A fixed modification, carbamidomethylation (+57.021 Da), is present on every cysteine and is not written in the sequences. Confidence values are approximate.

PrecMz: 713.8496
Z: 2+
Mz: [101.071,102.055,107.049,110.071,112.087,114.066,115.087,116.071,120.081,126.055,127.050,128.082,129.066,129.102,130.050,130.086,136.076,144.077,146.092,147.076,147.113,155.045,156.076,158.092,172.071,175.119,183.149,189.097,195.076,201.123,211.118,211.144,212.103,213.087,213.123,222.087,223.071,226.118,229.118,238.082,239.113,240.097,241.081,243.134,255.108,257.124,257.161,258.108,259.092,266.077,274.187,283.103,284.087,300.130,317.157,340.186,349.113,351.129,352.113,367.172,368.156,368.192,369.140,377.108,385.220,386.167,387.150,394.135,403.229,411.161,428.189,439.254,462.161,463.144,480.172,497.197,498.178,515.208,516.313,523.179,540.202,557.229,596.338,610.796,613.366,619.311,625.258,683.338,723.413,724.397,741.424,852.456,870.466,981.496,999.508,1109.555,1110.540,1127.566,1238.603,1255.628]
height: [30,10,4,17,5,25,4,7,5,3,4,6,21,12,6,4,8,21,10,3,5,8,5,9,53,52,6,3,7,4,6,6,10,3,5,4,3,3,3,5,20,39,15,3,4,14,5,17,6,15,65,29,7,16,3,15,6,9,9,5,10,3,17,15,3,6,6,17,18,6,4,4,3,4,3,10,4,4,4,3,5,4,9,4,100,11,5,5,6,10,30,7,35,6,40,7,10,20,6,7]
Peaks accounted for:
- y1+, 175.119
- y2+, 274.187
- y3+, 403.229
- y4+, 516.313
- y5+, 613.366
- y6+, 741.424
- y7+, 870.466
- y8+, 999.508
- y9+, 1127.566
- y10+, 1255.628
- b1+, 172.071
- b2+, 300.130
- b3+, 428.189
- b4+, 557.229
- y1-NH3+, 158.092
- y2-NH3+, 257.161
- y3-H2O+, 385.220
- y5-NH3+, 596.338
- y6-H2O+, 723.413
- y6-NH3+, 724.397
- y7-H2O+, 852.456
- y8-H2O+, 981.496
- y9-H2O+, 1109.555
- y9-NH3+, 1110.540
- y10-NH3+, 1238.603
- y10-H2O++, 619.311
- b2-NH3+, 283.103
- b3-NH3+, 411.161
- b4-NH3+, 540.202
- a1+, 144.077
- int. PL-CO, 183.149
- int. EV-CO, 201.123
- int. PL, 211.144
- int. QP, 226.118
- int. EV, 229.118
- int. QE-H2O, 240.097
- int. EE-H2O, 241.081
- int. LE, 243.134
- int. QQ, 257.124
- int. QE, 258.108
- int. EE, 259.092
- int. PLE, 340.186
- int. QQE-H2O, 368.156
- int. QEE-H2O, 369.140
- int. QQE, 386.167
- int. QEE, 387.150
- int. PLEV, 439.254
- int. QQEE, 515.208
- imm. Q, 101.071
- imm. E, 102.055
- imm. R-NH3, 112.087
Rank 1: (carb)-QQQEEQPLEVR, 90%
Modifications: carbamylation on the N-terminus; Molecular formula: C58H95N19O23; Theoretical neutral mass: 1425.6848 Da; Matched intensity: 70%; Bonds covered: 10 of 10; Residues the ladder does not order: none

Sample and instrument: Digestion: trypsin.